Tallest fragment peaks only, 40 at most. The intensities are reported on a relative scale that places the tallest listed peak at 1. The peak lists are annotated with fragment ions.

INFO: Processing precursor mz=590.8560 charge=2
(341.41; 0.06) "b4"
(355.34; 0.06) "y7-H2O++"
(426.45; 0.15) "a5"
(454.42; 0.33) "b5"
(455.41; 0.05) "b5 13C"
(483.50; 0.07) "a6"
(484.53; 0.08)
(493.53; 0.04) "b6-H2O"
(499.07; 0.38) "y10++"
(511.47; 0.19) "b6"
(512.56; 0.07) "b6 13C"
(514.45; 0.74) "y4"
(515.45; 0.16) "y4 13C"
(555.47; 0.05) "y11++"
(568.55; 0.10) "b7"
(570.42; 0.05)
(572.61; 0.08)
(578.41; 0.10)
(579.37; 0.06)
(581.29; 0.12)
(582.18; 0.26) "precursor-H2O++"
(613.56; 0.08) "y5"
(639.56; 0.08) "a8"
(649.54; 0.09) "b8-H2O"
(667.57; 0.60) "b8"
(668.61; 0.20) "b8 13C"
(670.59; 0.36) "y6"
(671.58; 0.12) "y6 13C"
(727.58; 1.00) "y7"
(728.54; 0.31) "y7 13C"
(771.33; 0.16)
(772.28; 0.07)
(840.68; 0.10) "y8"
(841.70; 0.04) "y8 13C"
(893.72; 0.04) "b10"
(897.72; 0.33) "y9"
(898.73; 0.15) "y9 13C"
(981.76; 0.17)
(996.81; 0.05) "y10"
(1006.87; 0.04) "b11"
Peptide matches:
  ALVGLGGVPEIR: 99%
Mods: none
Elemental formula: C53H93N15O15
Calculated monoisotopic mass: 1179.6976 Da
Mass error: -0.1 ppm
Backbone bonds with an ion: 10 of 11
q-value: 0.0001
Residues whose order the peaks leave open: P9-E10

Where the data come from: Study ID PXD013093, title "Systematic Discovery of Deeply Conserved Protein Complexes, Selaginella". Sampled organism(s): Selaginella moellendorffii. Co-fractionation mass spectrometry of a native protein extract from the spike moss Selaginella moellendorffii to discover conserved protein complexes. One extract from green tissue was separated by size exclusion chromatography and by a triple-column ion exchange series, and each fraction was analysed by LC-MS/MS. Sample conditions: run type: fraction series; material: green tissue; extract: native protein extract, size exclusion chromatography; fraction: SEC fraction 20. Proteolysis: trypsin. The mass spectrometer used for acquisition was Orbitrap Fusion Lumos. Expect fragment mass errors of up to 0.5 m/z.